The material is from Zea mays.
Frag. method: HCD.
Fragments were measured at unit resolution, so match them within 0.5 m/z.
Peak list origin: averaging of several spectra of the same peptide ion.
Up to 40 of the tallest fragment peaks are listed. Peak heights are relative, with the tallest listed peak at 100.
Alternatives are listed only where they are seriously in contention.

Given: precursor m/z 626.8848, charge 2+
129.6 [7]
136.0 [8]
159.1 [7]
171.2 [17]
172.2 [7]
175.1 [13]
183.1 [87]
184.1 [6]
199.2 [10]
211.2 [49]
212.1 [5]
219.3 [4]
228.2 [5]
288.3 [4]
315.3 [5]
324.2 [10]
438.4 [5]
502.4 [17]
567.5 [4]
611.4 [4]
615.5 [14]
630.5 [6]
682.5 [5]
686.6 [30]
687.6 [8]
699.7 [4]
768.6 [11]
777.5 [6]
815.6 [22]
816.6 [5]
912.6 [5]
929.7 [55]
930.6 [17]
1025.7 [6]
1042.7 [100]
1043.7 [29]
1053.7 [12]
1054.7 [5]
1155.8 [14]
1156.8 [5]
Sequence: PILNEAITIIR [almost certain, 99%]
Theoretical neutral mass: 1251.7551 Da | Backbone bonds with an ion: 9 of 10
Interpreted peaks: y9 at 1042.7, a2 at 183.1, y8 at 929.7, b2 at 211.2, y6 at 686.6, y9 13C at 1043.7, y7 at 815.6, y4 at 502.4, y8 13C at 930.6, y10 at 1155.8, y5 at 615.5, y1 at 175.1, b3 at 324.2, y6 13C at 687.6, y9-NH3 at 1025.7, y8-NH3 at 912.6, y7 13C at 816.6, y10 13C at 1156.8, b4 at 438.4, b5 at 567.5, y2 at 288.3